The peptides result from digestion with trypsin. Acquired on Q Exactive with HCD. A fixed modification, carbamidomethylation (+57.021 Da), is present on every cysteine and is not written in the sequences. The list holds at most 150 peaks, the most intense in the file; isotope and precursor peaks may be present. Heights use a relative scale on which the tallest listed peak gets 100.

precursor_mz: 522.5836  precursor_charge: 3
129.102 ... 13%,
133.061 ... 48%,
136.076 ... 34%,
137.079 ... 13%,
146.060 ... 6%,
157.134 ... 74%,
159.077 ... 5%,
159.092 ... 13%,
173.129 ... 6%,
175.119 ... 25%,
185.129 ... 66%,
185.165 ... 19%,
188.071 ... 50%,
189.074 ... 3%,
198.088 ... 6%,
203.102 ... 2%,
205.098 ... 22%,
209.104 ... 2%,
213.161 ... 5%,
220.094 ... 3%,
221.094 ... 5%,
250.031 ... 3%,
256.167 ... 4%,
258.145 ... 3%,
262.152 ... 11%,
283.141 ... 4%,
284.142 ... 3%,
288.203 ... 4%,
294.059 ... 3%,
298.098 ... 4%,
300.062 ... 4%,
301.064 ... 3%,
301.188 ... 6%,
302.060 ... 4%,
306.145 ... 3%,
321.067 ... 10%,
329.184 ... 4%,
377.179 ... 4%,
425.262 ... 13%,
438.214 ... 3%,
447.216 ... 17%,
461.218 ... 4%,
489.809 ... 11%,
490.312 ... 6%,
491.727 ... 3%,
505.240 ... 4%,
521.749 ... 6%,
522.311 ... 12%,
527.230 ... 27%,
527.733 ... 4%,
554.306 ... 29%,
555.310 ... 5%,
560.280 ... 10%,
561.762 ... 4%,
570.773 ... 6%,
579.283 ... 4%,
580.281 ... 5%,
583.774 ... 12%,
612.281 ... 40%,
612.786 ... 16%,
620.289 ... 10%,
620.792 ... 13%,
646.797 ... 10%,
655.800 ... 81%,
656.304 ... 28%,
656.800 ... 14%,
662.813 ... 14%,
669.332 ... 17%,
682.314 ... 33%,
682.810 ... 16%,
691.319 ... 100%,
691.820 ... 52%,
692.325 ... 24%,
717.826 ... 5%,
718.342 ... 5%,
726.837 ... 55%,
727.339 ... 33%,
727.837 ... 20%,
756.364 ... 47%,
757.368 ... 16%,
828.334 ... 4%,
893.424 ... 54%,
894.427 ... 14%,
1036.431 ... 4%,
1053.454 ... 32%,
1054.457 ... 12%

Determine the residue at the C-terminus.
Arginine, symbol R.

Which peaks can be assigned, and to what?
y1 +R = 175.119, y2 +L = 288.203, y3 +H = 425.262, y4 +E = 554.306, y5 +D = 669.332, y6 +S = 756.364, y7 +H = 893.424, y7++ = 447.216, y8 +C = 1053.454, y8++ = 527.230, y9++ +L = 583.774, y10++ +G = 612.281, y11++ +S = 655.800, y12++ +A = 691.319, y12+++ = 461.218, y13++ +A = 726.837, b2 +LA = 185.129, b3 +A = 256.167, y7-H2O++ = 438.214, y8-NH3 = 1036.431, y11-H2O++ = 646.797, y12-H2O++ = 682.314, y13-H2O++ = 717.826, a2 = 157.134, internal AS = 159.077, internal SGL = 258.145, internal CH = 298.098, internal ASGL = 329.184, y8++ isotope = 527.733, y4 isotope = 555.310, y10++ isotope = 612.786, y11++ isotope = 656.304, y11++ 2nd isotope = 656.800, y12-H2O++ isotope = 682.810, y12++ isotope = 691.820, y12++ 2nd isotope = 692.325, y13++ isotope = 727.339, y13++ 2nd isotope = 727.837, y6 isotope = 757.368, y7 isotope = 894.427, y8 isotope = 1054.457

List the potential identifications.
LAASGLCHSDEHLR [90%]